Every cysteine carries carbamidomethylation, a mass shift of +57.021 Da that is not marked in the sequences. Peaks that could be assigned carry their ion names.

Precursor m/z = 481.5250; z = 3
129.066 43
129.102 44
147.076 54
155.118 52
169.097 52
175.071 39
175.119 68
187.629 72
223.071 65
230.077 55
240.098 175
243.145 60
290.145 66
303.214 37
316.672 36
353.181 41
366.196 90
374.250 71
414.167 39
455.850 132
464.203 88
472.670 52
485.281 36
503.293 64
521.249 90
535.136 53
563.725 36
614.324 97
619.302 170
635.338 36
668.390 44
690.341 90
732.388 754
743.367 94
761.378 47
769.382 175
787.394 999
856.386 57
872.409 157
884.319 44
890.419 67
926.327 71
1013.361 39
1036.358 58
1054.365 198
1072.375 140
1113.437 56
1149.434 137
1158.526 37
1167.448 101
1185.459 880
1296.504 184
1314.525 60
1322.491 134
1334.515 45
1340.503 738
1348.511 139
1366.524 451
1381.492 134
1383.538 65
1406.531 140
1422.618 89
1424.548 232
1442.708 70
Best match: none found
Measured neutral mass: 1441.553 Da

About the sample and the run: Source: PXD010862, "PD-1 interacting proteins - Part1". The sample analysed here came from Mus musculus. The sample: material: CD4+ effector T cells; extract: Strep-Tactin affinity purification of PD-1 complexes. Enzyme used for proteolysis: trypsin. Spectra from Orbitrap Fusion Lumos. These are deconvoluted peaks, so an ion of higher charge, the precursor included, can appear at its 1+ m/z.